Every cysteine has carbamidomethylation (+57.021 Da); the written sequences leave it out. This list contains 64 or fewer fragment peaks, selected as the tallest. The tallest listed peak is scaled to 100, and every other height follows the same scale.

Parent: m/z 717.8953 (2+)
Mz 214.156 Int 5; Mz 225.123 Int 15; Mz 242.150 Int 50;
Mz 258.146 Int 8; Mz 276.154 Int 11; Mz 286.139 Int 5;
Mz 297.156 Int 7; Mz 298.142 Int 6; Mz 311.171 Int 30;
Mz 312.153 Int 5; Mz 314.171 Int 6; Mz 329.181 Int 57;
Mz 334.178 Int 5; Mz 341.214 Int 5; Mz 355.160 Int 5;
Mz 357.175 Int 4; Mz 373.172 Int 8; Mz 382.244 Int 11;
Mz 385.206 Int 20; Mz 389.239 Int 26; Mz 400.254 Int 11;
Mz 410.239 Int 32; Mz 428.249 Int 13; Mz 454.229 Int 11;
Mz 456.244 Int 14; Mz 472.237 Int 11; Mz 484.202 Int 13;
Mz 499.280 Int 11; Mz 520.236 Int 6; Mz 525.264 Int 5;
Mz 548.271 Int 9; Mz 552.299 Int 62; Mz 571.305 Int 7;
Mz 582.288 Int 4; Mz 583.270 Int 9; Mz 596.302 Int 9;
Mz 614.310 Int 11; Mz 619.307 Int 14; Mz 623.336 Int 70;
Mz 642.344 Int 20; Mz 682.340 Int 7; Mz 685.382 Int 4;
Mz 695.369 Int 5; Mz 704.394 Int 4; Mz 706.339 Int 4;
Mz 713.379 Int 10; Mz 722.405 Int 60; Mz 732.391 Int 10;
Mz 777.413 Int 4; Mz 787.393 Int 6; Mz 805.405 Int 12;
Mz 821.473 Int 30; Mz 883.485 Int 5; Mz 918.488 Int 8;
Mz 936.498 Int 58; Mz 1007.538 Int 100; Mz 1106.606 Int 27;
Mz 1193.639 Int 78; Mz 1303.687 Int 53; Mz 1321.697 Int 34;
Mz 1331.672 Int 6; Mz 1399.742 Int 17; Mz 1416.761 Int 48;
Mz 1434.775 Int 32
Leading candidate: LQSVADVVAYIEK
How sure: near certain, 99%
Source protein: Acyl carrier protein (acpP, B2UQS2)
Position in protein: 65-77
Order not shown by the fragments: E12-K13
Assigned peaks: y2 276.15; y3 389.24; y4 552.30; y5 623.34; y6 722.41; y7 821.47; y8 936.50; y9 1007.54; y10 1106.61; y11 1193.64; y12 1321.70; b2 242.15; b3 329.18; b4 428.25; b5 499.28; b6 614.31; b7 713.38; b9 883.49; y2-H2O 258.15; y6-H2O 704.39; y8-H2O 918.49; y12-H2O 1303.69; b2-NH3 225.12; b3-H2O 311.17; b3-NH3 312.15; b4-H2O 410.24; b6-H2O 596.30; b7-H2O 695.37; a2 214.16; a4 400.25; a7 685.38; p 1434.78; VAD internal 286.14; DVV internal 314.17; SVAD internal 373.17; VADV internal 385.21

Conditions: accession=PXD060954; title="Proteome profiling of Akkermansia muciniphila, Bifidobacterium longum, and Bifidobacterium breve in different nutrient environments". The sample comes from Akkermansia muciniphila ATCC BAA-835. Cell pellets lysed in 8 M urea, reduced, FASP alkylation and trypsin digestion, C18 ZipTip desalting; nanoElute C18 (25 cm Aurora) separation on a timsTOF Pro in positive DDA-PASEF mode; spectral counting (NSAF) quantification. Sample details: strain: ATCC BAA-835; treatment: monoculture; medium: BHI base medium; material: cell pellet; time: 24 h. The digestion used trypsin. MS used: timsTOF Pro.